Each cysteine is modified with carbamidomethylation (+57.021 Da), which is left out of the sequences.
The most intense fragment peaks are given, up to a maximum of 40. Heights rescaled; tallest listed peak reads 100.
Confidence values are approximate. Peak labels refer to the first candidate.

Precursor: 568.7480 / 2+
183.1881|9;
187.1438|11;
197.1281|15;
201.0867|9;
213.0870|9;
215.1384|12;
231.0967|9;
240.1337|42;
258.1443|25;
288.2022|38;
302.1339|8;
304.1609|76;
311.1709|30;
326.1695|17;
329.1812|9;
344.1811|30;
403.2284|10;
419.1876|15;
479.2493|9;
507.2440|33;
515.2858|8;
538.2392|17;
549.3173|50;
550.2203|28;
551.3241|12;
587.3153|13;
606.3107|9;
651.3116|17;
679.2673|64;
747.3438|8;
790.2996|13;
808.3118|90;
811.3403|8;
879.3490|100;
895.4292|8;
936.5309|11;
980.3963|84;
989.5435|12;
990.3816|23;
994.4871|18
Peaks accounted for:
| m/z | ion |
|---|---|
| 304.1609 | y2 |
| 419.1876 | y3 |
| 679.2673 | y5 |
| 808.3118 | y6 |
| 879.3490 | y7 |
| 980.3963 | y8 |
| 258.1443 | b2 |
| 329.1812 | b3 |
| 790.2996 | y6-H2O |
| 240.1337 | b2-H2O |
| 311.1709 | b3-H2O |
| 201.0867 | int AE |
| 302.1339 | int TAE |
Suggested sequence: (+43.01)-LTAEEMDER
Confidence in the match: firm
Modifications: carbamylation on the N-terminus; Formula: C44H73N13O20S; Calculated monoisotopic mass: 1135.4816 Da; Error: -0.1 ppm; Explained intensity: 56%; Source protein: Ras GTPase-activating-like protein IQGAP1 (IQGAP1, P46940); Species: Homo sapiens; Observed mass: 1135.481 Da

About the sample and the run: Species sampled: Homo sapiens. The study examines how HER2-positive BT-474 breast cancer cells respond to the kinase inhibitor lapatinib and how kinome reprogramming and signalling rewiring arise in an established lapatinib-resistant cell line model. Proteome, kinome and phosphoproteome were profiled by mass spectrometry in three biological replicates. Sample conditions: strain: BT-474; material: cultured breast cancer cells; extract: full proteome, hydrophilic strong anion exchange fractionation; fraction: 20. The peptides come from proteins digested with trypsin. Fragmentation was carried out by HCD.